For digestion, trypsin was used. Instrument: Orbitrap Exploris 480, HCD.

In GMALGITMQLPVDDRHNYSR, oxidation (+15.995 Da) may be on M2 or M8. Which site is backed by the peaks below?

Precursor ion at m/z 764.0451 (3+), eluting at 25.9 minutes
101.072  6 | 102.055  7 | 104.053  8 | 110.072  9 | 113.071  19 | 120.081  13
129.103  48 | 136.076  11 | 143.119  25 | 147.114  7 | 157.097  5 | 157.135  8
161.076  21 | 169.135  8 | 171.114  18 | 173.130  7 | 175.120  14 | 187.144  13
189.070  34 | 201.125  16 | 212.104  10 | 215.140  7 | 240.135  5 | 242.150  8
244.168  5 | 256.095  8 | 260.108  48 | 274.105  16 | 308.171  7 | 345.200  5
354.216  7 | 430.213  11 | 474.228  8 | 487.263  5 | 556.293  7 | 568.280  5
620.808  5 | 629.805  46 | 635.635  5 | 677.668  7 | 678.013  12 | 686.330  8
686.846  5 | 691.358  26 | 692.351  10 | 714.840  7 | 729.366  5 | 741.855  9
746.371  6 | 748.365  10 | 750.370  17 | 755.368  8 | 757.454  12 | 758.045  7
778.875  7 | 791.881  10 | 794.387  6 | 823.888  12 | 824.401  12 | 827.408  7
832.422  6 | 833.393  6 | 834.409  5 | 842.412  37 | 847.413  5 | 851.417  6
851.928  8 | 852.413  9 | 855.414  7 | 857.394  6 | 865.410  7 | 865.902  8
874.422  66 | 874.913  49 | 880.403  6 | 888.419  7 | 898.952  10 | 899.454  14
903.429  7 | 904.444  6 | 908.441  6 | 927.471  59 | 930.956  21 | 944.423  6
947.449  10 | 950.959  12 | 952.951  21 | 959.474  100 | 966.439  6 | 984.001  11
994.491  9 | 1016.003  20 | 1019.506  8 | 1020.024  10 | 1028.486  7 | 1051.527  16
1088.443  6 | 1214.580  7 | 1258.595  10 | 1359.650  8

Putting the modification on M8 matches b3 at 260.108, y14++ at 874.422 and y16++ at 959.474; putting it on M2 does not. The site is M8, that is, GMALGITM[+15.9949]QLPVDDRHNYSR.

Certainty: 99%
Assignments: 101.072 = immonium Q | 104.053 = immonium M | 110.072 = immonium H | 136.076 = immonium Y | 143.119 = internal-LG-CO | 161.076 = a2 | 171.114 = internal-LG | 175.120 = y1 | 187.144 = internal-IT-CO | 189.070 = b2 | 215.140 = internal-IT | 242.150 = internal-QL | 260.108 = b3 | 430.213 = b5 | 474.228 = y7++ | 629.805 = y10++ | 741.855 = y12-NH3++ | 750.370 = y12++ | 758.045 = parent-H2O+++ | 823.888 = y13++ | 832.422 = y6 | 842.412 = y14-CH4SO++ | 865.410 = y14-H2O++ | 865.902 = y14-NH3++ | 874.422 = y14++ | 898.952 = y15-CH4SO++ | 899.454 = y15-CH4SO++ 13C | 927.471 = y16-CH4SO++ | 930.956 = y15++ | 947.449 = y7 | 950.959 = y16-NH3++ | 959.474 = y16++ | 1016.003 = y17++ | 1051.527 = y18++ | 1258.595 = y10